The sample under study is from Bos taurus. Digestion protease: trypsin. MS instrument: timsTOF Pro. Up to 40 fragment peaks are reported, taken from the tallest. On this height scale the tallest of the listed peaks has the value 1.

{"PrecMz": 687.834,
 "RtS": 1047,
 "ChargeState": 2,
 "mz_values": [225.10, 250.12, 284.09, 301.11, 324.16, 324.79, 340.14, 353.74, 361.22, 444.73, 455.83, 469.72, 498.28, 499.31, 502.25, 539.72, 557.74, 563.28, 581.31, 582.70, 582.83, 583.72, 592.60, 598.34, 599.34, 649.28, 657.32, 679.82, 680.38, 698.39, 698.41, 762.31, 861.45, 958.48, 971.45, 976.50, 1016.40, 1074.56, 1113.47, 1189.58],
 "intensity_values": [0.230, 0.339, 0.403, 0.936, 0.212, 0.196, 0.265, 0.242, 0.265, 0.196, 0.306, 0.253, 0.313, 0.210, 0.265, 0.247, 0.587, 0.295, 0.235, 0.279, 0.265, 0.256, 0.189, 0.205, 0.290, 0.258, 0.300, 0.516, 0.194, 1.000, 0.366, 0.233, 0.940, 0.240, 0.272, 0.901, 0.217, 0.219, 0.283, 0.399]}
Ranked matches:
1. ANDVNYTVHSVR	99%
PTMs: none | Calculated mass: 1373.6688 Da | Intensity explained: 34% | Protein match: Tripeptidyl-peptidase 2 (TPP2, A5PK39) | Protein positions: 468-479 | Observed mass: 1373.653 Da | Stretches of unproven order: A1-N2, V4-N5, T7-V8, S10-R12
Peak annotations:
y6: 698.39
y7: 861.45
b3: 301.11
b3-NH3: 284.09
y10: 1189.58
y4: 498.28
y3: 361.22
y9: 1074.56
y6-H2O: 680.38